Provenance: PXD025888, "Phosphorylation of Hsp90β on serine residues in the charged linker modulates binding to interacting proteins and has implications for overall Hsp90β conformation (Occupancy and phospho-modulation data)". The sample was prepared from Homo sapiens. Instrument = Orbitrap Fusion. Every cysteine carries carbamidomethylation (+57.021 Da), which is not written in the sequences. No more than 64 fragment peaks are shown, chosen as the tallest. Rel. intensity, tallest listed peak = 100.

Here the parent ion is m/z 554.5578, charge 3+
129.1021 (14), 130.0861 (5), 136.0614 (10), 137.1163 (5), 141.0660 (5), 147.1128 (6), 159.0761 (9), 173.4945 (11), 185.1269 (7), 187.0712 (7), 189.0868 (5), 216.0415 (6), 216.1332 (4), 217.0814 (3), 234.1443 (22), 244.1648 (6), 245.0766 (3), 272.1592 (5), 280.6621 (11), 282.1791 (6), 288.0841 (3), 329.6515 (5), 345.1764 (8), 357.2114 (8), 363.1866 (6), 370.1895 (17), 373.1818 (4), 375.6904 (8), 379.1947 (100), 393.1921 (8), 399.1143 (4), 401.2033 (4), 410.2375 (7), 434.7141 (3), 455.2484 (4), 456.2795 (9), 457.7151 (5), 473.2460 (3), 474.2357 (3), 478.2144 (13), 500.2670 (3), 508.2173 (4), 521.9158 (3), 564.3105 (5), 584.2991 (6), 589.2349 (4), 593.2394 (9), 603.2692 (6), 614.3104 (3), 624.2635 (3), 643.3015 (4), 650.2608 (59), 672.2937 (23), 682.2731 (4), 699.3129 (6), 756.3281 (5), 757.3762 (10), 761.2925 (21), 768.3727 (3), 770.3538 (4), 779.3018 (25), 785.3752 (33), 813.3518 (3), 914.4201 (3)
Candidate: SERTES(ph)LEGDDESK
Estimated confidence: very strong, 98%
Mods: phosphorylation on S6
Mass error: +3.0 ppm
Cleavages seen: 10 of 13
Species: Homo sapiens
Order not fixed by the main ion series: S1-E2, T4-E5, S6-L7
Interpreted peaks:
147.1128  y1
234.1443  y2
363.1866  y3
478.2144  y4
593.2394  y5
650.2608  y6
779.3018  y7
217.0814  b2
373.1818  b3
603.2692  b5
129.1021  y1-H2O
130.0861  y1-NH3
216.1332  y2-H2O
345.1764  y3-H2O
761.2925  y7-H2O
672.2937  b6-H3PO4
785.3752  b7-H3PO4
393.1921  b7-H3PO4²⁺
914.4201  b8-H3PO4
457.7151  b8-H3PO4²⁺
189.0868  a2
159.0761  EG-CO internal
187.0712  EG internal
245.0766  DE internal
288.0841  GDD internal